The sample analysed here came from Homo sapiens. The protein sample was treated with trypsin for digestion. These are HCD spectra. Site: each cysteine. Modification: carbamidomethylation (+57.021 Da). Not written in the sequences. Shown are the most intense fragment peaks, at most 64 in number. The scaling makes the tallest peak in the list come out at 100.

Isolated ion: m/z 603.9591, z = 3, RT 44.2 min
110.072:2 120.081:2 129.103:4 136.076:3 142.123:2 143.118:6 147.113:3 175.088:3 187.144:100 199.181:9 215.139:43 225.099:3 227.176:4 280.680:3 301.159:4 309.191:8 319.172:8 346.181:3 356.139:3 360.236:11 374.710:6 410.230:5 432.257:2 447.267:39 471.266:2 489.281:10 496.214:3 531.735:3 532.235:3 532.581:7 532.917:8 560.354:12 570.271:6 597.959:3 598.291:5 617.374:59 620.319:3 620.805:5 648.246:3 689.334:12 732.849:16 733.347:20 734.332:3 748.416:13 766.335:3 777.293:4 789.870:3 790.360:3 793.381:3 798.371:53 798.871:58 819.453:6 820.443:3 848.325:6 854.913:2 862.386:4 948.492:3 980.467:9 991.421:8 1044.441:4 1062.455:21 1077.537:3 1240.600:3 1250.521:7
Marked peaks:
a2 187.144
y6 617.374
y14++ iso1 798.871
y14++ 798.371
b2 215.139
y4 447.267
b9 1062.455
y13++ iso1 733.347
y13++ 732.849
y7 748.416
y5 560.354
y12++ 689.334
y3 360.236
y14+++ iso1 532.917
b8 991.421
y6++ 309.191
y14+++ 532.581
b11 1250.521
y8 819.453
y7++ 374.710
b5 570.271
y8++ 410.230
y11++ 620.805
parent-NH3+++ 598.291
y1-H2O 129.103
b7 862.386
b9-H2O 1044.441
int. SH 225.099
y5++ 280.680
b3 346.181
b9++ iso1 532.235
y9 948.492
parent-H2O+++ 597.959
int. MSH 356.139
y11 1240.600
Imm-Y 136.076
y10 1077.537
y1 147.113
b8++ 496.214
b9++ 531.735
Imm-H 110.072
y15++ 854.913
Candidate sequences:
* TLMSHYEEAMGLSGRK: very high, 99%
Mods: none | Calculated mass: 1808.8549 Da | Precursor error: +0.3 ppm | Matched intensity: 86% | Bonds covered: 14 of 15 | Protein: NFATC2-interacting protein (NFATC2IP, Q8NCF5) | Protein positions: 373-388